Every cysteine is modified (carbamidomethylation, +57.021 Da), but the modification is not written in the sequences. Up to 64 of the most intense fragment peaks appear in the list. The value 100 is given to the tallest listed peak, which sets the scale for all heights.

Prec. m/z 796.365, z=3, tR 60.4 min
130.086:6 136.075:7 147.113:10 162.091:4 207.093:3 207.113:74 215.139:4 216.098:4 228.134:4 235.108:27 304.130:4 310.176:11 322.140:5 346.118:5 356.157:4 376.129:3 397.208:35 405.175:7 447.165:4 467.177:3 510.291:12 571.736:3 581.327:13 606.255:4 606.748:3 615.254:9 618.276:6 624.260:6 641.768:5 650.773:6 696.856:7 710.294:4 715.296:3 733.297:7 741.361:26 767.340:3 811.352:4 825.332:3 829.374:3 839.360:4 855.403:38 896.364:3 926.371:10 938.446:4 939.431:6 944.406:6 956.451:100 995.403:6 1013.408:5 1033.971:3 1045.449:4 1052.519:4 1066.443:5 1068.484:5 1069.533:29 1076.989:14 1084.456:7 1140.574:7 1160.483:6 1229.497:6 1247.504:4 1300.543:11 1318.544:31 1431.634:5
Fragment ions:
| m/z | ion |
|---|---|
| 147.113 | y1 |
| 310.176 | y2 |
| 397.208 | y3 |
| 510.291 | y4 |
| 581.327 | y5 |
| 741.361 | y6 |
| 855.403 | y7 |
| 956.451 | y8 |
| 1069.533 | y9 |
| 1140.574 | y10 |
| 1076.989 | y19++ |
| 235.108 | b2 |
| 322.140 | b3 |
| 829.374 | b7 |
| 944.406 | b8 |
| 1045.449 | b9 |
| 1160.483 | b10 |
| 1247.504 | b11 |
| 624.260 | b11++ |
| 1318.544 | b12 |
| 1431.634 | b13 |
| 130.086 | y1-NH3 |
| 938.446 | y8-H2O |
| 939.431 | y8-NH3 |
| 1068.484 | y19-NH3++ |
| 304.130 | b3-H2O |
| 405.175 | b4-H2O |
| 571.736 | b10-H2O++ |
| 1229.497 | b11-H2O |
| 615.254 | b11-H2O++ |
| 1300.543 | b12-H2O |
| 650.773 | b12-H2O++ |
| 207.113 | a2 |
| 215.139 | internal IT |
| 216.098 | internal TN |
| 346.118 | internal NCA |
| 376.129 | internal TNC |
| 447.165 | internal TNCA |
| 467.177 | internal STYD |
| 136.075 | immonium Y |
Suggested sequence: SFSTYDKDTDSAITNCALSYK (very high)
Formula: C102H155N25O39S | Theoretical neutral mass: 2386.0635 Da | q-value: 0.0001 | Taxon: Mus musculus | Residues whose order the peaks leave open: S1-F2, T4-K7

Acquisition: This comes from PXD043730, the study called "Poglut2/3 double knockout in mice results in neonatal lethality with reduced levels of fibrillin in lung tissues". Sample: Mus musculus. Proteolysis was carried out with trypsin. MS instrument: Q Exactive | fragmentation: HCD.